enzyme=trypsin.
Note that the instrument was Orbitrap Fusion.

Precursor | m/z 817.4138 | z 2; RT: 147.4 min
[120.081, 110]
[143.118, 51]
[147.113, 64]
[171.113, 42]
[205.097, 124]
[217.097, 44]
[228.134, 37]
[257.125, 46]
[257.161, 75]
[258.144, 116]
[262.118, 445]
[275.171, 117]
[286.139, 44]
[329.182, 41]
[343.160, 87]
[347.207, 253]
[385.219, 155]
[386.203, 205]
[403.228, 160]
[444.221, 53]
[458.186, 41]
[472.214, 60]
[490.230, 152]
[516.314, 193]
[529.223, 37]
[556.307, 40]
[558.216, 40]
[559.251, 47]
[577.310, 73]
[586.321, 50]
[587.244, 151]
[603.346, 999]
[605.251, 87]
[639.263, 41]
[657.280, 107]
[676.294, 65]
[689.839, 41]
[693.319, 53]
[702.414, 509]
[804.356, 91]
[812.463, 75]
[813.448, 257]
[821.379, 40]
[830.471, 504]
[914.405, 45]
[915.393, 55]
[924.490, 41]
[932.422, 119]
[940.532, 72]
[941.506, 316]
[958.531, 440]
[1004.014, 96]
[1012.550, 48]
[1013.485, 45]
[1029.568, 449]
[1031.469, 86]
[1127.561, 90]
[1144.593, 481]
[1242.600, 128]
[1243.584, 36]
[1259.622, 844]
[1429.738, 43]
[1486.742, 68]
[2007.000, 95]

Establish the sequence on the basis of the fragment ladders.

Since the precursor at m/z 817.4138 has charge 2+, its neutral mass is 1632.813 Da.

Here is the y series, read from the C-terminus and starting from water plus a proton (19.018):
y1 147.113: +128.095 = K
y2 275.171: +128.058 = Q
y3 403.228: +128.057 = Q
y4 516.314: +113.086 = L/I
y5 603.346: +87.032 = S
y6 702.414: +99.068 = V
y7 830.471: +128.057 = Q
y8 958.531: +128.060 = Q
y9 1029.568: +71.037 = A
y10 1144.593: +115.025 = D
y11 1259.622: +115.029 = D
y13 1429.738: +170.116 = a gap, perhaps A + V, or G + L/I
y14 1486.742: +57.004 = G
Whole peptide (MH+) minus the last y ion: 147.08 = F

b series read N-terminus first; origin at a proton (1.007):
b2 205.097: +204.090 = a gap, perhaps F + G
b3 262.118: +57.021 = G
b5 490.230: +228.112 = a gap, perhaps D + L/I, or E + V, or M + P
b6 605.251: +115.021 = D
b7 676.294: +71.043 = A
b8 804.356: +128.062 = Q
b10 1031.469: +227.113 = a gap, perhaps L/I + N, or Q + V

Given the precursor mass, the b ion at 262.118 and the y ion at 1259.622 break bonds that are 113.09 apart: L/I

Sequence matched: FGGLDDAQQVSLQQK (theoretical mass 1632.811 Da). Caveat: nothing in these steps tells L from I.

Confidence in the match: 99%
Peak identities: imm(F) at 120.081 | int GL-CO at 143.118 | y1 at 147.113 | int GL at 171.113 | b2 at 205.097 | int QV at 228.134 | int QQ at 257.125 | y2-H2O at 257.161 | y2-NH3 at 258.144 | b3 at 262.118 | y2 at 275.171 | int GLD at 286.139 | int SLQ at 329.182 | int GGLD at 343.160 | y3-H2O at 385.219 | y3-NH3 at 386.203 | y3 at 403.228 | b5-H2O at 472.214 | b5 at 490.230 | y4 at 516.314 | y5-NH3 at 586.321 | b6-H2O at 587.244 | y5 at 603.346 | b6 at 605.251 | b7 at 676.294 | y6 at 702.414 | b8 at 804.356 | y7-H2O at 812.463 | y7-NH3 at 813.448 | y7 at 830.471 | b9-H2O at 914.405 | y8-NH3 at 941.506 | y8 at 958.531 | y9-NH3 at 1012.550 | y9 at 1029.568 | b10 at 1031.469 | y10-NH3 at 1127.561 | y10 at 1144.593 | y11-NH3 at 1242.600 | y11 at 1259.622 | y13 at 1429.738 | y14 at 1486.742